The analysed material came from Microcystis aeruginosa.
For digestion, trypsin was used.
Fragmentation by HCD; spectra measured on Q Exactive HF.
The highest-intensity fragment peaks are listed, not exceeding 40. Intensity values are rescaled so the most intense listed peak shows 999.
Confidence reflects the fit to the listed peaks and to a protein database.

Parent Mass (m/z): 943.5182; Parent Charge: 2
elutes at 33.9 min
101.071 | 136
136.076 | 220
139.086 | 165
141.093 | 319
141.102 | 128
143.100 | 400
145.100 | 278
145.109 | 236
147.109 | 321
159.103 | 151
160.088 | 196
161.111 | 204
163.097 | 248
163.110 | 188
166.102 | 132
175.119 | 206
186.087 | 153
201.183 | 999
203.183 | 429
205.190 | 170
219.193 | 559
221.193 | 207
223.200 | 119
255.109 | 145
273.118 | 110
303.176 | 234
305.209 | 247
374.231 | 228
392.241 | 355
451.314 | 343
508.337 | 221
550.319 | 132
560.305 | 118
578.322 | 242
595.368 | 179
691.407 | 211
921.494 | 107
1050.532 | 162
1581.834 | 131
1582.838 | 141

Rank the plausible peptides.
[+304.2054]-SWLTEELQSGK[+304.2054] (0.90)

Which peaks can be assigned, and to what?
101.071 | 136 Q immonium
136.076 | 220 n/a
139.086 | 165 n/a
141.093 | 319 n/a
141.102 | 128 n/a
143.100 | 400 n/a
145.100 | 278 n/a
145.109 | 236 n/a
147.109 | 321 n/a
159.103 | 151 n/a
160.088 | 196 n/a
161.111 | 204 n/a
163.097 | 248 n/a
163.110 | 188 n/a
166.102 | 132 n/a
175.119 | 206 n/a
186.087 | 153 n/a
201.183 | 999 n/a
203.183 | 429 n/a
205.190 | 170 n/a
219.193 | 559 n/a
221.193 | 207 n/a
223.200 | 119 n/a
255.109 | 145 internal QSG-H2O
273.118 | 110 internal QSG
303.176 | 234 n/a
305.209 | 247 tag ion
374.231 | 228 n/a
392.241 | 355 b1
451.314 | 343 y1
508.337 | 221 y2
550.319 | 132 a2
560.305 | 118 b2-H2O
578.322 | 242 b2
595.368 | 179 y3
691.407 | 211 b3
921.494 | 107 b5
1050.532 | 162 b6
1581.834 | 131 n/a
1582.838 | 141 n/a

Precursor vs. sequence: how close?
The mass error is -10.0 ppm, as the calculated m/z is 943.5276.

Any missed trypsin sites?
None were missed.

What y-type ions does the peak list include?
y1, y2 and y3.

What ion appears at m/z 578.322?
The annotation at m/z 578.322 is b2, which stands for the first 2 residues (SW), charge 1+.